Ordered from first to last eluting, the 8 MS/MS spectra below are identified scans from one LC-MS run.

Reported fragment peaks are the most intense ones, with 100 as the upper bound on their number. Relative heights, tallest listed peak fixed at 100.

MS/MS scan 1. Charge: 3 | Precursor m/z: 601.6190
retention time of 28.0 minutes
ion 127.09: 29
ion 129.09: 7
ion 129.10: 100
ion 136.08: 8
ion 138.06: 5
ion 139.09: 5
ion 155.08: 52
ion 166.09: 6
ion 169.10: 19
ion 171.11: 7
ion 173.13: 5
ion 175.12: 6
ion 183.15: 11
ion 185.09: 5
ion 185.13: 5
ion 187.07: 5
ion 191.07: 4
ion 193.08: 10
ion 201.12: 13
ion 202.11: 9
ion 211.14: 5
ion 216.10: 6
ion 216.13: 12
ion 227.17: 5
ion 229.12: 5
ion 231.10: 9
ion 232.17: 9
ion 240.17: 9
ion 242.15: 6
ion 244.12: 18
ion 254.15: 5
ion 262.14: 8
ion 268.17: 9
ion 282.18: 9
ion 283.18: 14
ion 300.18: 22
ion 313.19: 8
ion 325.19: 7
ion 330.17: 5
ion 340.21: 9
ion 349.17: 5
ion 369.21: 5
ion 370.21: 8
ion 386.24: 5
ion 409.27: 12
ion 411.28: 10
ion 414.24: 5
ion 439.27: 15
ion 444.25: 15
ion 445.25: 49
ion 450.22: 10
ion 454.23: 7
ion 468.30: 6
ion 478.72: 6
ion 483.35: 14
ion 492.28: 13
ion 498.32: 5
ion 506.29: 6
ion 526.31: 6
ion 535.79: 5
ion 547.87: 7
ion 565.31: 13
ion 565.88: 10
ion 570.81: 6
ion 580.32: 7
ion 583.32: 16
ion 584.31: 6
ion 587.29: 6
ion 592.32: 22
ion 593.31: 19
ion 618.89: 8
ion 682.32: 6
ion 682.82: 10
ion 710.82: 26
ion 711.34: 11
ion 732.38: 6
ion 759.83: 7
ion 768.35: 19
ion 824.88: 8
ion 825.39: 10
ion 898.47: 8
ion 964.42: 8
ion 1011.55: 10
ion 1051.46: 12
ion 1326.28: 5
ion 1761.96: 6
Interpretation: GPIDGPSKSGAEEQTSKD (99%)
Intensity explained: 24% | Protein's organism: Homo sapiens | Observed mass: 1801.835 Da
Annotated peaks: 127.09 [a2]; 155.08 [b2]; 166.09 [y3-H2O^2]; 216.10 [internal SGA]; 240.17 [a3]; 262.14 [y2]; 268.17 [b3]; 313.19 [internal PSK]; 349.17 [y3]; 450.22 [y4]; 682.32 [y13^2]; 682.82 [y13^2 13C]; 710.82 [y14^2]; 759.83 [y15-NH3^2]; 768.35 [y15^2]; 824.88 [y16^2]; 964.42 [y9]; 1051.46 [y10]

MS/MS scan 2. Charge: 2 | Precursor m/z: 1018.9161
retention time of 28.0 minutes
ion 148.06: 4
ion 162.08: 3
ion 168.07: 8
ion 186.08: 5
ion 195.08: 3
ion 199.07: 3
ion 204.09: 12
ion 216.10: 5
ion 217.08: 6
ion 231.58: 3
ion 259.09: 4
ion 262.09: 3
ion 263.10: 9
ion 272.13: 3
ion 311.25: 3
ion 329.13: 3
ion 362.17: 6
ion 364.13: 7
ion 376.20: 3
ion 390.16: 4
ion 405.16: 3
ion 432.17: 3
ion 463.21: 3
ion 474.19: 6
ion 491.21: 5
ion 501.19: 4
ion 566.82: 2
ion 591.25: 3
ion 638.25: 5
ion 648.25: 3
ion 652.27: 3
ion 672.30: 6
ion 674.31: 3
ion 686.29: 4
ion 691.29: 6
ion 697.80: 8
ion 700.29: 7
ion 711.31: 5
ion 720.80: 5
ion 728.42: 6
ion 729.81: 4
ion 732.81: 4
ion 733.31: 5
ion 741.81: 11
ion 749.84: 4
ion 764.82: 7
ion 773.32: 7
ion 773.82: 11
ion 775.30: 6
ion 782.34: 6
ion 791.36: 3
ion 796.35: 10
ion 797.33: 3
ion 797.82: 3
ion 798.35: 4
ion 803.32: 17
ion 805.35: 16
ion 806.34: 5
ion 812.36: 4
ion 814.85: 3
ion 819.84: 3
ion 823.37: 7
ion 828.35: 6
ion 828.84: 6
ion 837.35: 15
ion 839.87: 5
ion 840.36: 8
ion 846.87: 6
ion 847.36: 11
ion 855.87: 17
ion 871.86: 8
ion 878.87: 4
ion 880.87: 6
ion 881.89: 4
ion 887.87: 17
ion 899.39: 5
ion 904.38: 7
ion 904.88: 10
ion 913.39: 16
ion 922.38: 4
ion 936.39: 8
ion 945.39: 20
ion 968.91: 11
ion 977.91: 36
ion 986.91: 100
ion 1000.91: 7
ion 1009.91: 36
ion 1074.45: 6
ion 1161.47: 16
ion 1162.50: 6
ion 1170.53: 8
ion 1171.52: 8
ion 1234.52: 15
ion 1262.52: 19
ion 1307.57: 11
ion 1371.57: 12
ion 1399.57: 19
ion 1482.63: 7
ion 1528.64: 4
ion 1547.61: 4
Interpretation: FDVEM(+15.99)HTSRDHSSQSEE (99%)
Intensity explained: 61% | Protein's organism: Homo sapiens | Observed mass: 2035.818 Da
Annotated peaks: 148.06 [y1]; 199.07 [internal SE-H2O]; 216.10 [internal SQ]; 217.08 [internal SE]; 259.09 [y2-H2O]; 263.10 [b2]; 362.17 [b3]; 364.13 [y3]; 390.16 [internal SSQS]; 432.17 [internal SQSE]; 474.19 [y4-H2O]; 491.21 [b4]; 638.25 [b5]; 648.25 [y6-H2O]; 686.29 [b11^2]; 691.29 [y12-H2O^2]; 700.29 [y12^2]; 711.31 [b6-CH4SO]; 720.80 [b12-H2O^2]; 729.81 [b12^2]; 741.81 [y13-CH4SO^2]; 764.82 [b13-NH3^2]; 773.32 [b13^2]; 773.82 [y13^2]; 775.30 [b6]; 803.32 [y7]; 828.35 [b14-H2O^2]; 828.84 [b14-NH3^2]; 837.35 [b14^2]; 855.87 [y15-CH4SO^2]; 871.86 [b15-H2O^2]; 878.87 [y15-H2O^2]; 880.87 [b15^2]; 887.87 [y15^2]; 899.39 [b8-CH4SO]; 936.39 [b16-H2O^2]; 945.39 [b16^2]; 986.91 [parent-CH4SO^2]; 1009.91 [parent-H2O^2]; 1074.45 [y9]; 1161.47 [y10]; 1234.52 [b10]; 1262.52 [y11]; 1307.57 [b11-CH4SO]; 1371.57 [b11]; 1399.57 [y12]; 1482.63 [y13-CH4SO]

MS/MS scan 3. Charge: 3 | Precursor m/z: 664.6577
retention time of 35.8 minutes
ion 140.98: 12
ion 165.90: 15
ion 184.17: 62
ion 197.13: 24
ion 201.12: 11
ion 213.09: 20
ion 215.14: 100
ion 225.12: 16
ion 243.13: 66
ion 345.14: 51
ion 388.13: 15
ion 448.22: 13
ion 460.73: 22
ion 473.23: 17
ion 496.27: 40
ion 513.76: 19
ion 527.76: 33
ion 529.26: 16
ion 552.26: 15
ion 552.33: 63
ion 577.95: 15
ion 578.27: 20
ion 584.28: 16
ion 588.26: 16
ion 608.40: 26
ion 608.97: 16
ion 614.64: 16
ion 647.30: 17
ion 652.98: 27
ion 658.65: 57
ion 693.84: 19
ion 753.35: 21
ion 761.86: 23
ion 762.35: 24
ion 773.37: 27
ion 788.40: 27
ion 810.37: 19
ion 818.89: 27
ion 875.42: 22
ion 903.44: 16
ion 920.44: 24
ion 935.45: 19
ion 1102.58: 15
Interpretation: ELLNHAQEHFGKDKPDN (99%)
Intensity explained: 57% | Protein's organism: Bos taurus | Observed mass: 1990.951 Da
Annotated peaks: 213.09 [internal PD]; 215.14 [a2]; 225.12 [b2-H2O]; 243.13 [b2]; 345.14 [y3]; 448.22 [internal FGKD]; 460.73 [y8^2]; 473.23 [y4]; 527.76 [b9-H2O^2]; 529.26 [y9^2]; 588.26 [y5]; 658.65 [parent-H2O^3]; 693.84 [b12-H2O^2]; 753.35 [y13-NH3^2]; 761.86 [y13^2]; 773.37 [y7]; 788.40 [b7-H2O]; 810.37 [y14-NH3^2]; 818.89 [y14^2]; 875.42 [y15^2]; 920.44 [y8]; 935.45 [b8]

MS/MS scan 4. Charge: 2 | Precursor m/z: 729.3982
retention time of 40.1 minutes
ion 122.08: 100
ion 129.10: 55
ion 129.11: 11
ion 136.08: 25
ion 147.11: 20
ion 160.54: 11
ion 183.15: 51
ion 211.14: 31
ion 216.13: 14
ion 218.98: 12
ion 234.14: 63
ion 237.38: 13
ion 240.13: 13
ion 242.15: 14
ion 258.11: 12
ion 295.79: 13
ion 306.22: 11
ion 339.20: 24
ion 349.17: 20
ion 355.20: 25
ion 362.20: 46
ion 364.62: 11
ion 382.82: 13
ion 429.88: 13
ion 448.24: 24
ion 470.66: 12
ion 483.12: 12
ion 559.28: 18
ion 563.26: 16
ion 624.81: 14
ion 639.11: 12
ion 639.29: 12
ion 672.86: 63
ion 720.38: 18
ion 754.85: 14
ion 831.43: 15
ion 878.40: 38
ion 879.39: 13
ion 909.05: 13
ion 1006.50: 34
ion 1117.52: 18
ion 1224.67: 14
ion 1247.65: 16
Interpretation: LPIQKSIDDVDSK (99%)
Intensity explained: 56% | Protein's organism: Homo sapiens | Observed mass: 1456.782 Da
Annotated peaks: 129.10 [y1-H2O]; 147.11 [y1]; 183.15 [a2]; 211.14 [b2]; 216.13 [y2-H2O]; 234.14 [y2]; 242.15 [internal IQ]; 306.22 [b3-H2O]; 339.20 [internal PIQ]; 349.17 [y3]; 448.24 [y4]; 559.28 [y10-NH3^2]; 563.26 [y5]; 672.86 [y12^2]; 720.38 [parent-H2O^2]; 878.40 [y8]; 1006.50 [y9]; 1117.52 [y10-NH3]; 1224.67 [b11]; 1247.65 [y11]

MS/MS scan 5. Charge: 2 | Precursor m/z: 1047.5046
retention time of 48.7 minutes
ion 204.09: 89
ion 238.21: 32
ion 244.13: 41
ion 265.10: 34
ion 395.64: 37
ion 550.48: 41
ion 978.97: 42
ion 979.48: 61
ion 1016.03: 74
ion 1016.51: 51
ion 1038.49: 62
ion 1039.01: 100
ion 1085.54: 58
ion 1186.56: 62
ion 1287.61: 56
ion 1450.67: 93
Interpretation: KDTGEIYTTSVTLDREEH (90%)
Intensity explained: 34% | Protein's organism: Homo sapiens | Observed mass: 2092.995 Da
Annotated peaks: 244.13 [b2]; 1038.49 [parent-H2O^2]; 1186.56 [y10]; 1287.61 [y11]; 1450.67 [y12]

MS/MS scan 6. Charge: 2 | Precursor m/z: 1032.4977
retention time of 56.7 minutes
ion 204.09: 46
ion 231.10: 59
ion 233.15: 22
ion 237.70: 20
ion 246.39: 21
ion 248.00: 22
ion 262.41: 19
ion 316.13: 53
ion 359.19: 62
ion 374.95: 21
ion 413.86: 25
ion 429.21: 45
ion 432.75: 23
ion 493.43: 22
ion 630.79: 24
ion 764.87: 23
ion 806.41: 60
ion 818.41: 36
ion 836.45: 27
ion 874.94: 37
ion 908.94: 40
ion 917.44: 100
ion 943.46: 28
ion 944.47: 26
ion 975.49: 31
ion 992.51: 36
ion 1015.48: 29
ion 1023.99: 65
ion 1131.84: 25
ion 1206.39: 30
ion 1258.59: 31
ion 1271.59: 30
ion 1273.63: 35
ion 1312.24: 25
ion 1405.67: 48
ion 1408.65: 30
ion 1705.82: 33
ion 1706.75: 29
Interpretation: WELLNHAQEHFGKDKPD (99%)
Intensity explained: 59% | Protein's organism: Bos taurus | Observed mass: 2062.981 Da
Annotated peaks: 231.10 [y2]; 316.13 [b2]; 359.19 [y3]; 429.21 [b3]; 806.41 [y7]; 818.41 [y14^2]; 874.94 [y15^2]; 908.94 [b15-NH3^2]; 917.44 [b15^2]; 943.46 [y8]; 992.51 [b8]; 1023.99 [parent-NH3^2]; 1258.59 [b10]; 1271.59 [y11]; 1405.67 [b11]; 1408.65 [y12]; 1705.82 [b14]

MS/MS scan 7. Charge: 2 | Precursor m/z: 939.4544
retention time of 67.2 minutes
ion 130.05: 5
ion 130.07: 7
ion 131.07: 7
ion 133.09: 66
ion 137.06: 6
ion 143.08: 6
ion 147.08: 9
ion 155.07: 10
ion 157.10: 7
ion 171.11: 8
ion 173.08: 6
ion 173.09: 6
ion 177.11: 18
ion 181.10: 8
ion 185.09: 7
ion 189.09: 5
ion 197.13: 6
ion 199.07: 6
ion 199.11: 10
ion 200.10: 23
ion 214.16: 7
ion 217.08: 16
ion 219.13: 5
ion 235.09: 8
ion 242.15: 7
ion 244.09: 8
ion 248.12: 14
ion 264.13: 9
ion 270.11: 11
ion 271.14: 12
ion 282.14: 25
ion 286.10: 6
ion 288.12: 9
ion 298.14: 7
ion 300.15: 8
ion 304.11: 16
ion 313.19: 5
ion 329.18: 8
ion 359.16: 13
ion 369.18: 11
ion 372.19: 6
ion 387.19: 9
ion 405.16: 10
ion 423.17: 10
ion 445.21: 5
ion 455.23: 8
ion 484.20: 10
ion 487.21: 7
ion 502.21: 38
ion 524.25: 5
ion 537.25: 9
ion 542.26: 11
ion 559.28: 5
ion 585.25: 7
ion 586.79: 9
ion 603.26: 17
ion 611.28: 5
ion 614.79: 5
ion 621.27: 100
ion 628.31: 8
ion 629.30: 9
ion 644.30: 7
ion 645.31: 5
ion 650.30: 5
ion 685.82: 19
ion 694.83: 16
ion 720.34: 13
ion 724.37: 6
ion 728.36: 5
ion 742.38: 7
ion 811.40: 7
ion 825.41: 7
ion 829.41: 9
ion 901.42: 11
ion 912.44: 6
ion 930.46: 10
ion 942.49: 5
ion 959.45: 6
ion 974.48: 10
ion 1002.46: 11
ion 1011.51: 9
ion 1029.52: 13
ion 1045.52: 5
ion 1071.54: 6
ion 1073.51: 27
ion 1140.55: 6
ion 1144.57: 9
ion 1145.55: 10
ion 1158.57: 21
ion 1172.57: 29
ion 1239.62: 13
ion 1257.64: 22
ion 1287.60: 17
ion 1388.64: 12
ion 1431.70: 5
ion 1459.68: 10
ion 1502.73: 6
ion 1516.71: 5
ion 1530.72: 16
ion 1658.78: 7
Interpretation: SPPPYSSITVEVPTTSDT (98%)
Intensity explained: 40% | Protein's organism: Homo sapiens | Observed mass: 1876.894 Da
Annotated peaks: 157.10 [a2]; 185.09 [b2]; 217.08 [y2-H2O]; 235.09 [y2]; 264.13 [b3-H2O]; 282.14 [b3]; 300.15 [internal PTT]; 304.11 [y3-H2O]; 387.19 [internal PTTS]; 405.16 [y4-H2O]; 423.17 [y4]; 445.21 [internal PPYS]; 455.23 [internal PPPY]; 502.21 [internal PTTSD]; 524.25 [b5-H2O]; 542.26 [b5]; 603.26 [y6-H2O]; 611.28 [b6-H2O]; 621.27 [y6]; 629.30 [b6]; 720.34 [y7]; 811.40 [b8-H2O]; 829.41 [b8]; 912.44 [b9-H2O]; 930.46 [b9]; 1011.51 [b10-H2O]; 1029.52 [b10]; 1140.55 [b11-H2O]; 1144.57 [y11-H2O]; 1158.57 [b11]; 1239.62 [b12-H2O]; 1257.64 [b12]

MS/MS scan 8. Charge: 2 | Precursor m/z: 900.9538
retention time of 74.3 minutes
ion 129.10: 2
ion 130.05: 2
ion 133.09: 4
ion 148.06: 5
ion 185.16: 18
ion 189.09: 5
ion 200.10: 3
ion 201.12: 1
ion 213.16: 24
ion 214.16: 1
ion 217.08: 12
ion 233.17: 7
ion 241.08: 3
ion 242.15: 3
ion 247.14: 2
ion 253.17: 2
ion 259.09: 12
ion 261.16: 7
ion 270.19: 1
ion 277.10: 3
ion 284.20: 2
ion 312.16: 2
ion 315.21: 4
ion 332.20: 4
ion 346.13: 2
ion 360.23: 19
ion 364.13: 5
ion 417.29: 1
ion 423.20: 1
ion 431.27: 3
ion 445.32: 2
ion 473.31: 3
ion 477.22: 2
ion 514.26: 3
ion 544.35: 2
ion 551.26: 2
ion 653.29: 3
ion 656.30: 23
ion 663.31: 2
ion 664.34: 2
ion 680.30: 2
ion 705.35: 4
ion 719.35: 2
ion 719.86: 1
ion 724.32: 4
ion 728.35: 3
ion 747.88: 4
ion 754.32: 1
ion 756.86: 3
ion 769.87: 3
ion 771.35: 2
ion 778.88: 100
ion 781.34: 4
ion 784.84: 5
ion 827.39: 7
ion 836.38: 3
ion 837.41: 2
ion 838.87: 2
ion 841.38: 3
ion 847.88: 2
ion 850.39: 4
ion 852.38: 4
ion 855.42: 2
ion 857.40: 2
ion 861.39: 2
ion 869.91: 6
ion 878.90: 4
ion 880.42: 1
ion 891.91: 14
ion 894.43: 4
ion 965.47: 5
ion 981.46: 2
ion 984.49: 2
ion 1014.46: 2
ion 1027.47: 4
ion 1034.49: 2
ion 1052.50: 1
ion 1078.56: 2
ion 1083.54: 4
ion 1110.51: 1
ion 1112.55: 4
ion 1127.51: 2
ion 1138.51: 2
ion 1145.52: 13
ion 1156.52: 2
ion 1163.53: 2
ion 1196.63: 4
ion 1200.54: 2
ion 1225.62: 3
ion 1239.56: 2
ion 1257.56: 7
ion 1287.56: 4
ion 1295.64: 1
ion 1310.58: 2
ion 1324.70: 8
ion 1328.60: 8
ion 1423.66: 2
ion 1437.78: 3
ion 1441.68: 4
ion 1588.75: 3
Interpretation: LVFLATEGDHLQLSEE (99%)
Intensity explained: 32% | Protein's organism: Homo sapiens | Observed mass: 1799.893 Da
Annotated peaks: 130.05 [y1-H2O]; 148.06 [y1]; 185.16 [a2]; 213.16 [b2]; 259.09 [y2-H2O]; 277.10 [y2]; 332.20 [internal FLA]; 346.13 [y3-H2O]; 360.23 [b3]; 364.13 [y3]; 423.20 [internal GDHL]; 431.27 [internal VFLA]; 473.31 [b4]; 477.22 [y4]; 544.35 [b5]; 837.41 [y7-H2O]; 855.42 [y7]; 1027.47 [y9]; 1083.54 [b10]; 1138.51 [y10-H2O]; 1156.52 [y10]; 1196.63 [b11]; 1239.56 [y11-H2O]; 1257.56 [y11]; 1310.58 [y12-H2O]; 1324.70 [b12]; 1328.60 [y12]; 1423.66 [y13-H2O]; 1437.78 [b13]; 1441.68 [y13]; 1588.75 [y14]

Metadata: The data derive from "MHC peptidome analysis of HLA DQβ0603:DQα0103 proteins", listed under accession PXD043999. Source species: Homo sapiens. Experimental condition: material: EBV-transformed B cell line, HLA-DQ peptidome. Was there a digestion step? No, the peptides were measured without protease treatment. Mass spectrometer: Q Exactive. Fragmentation method: HCD.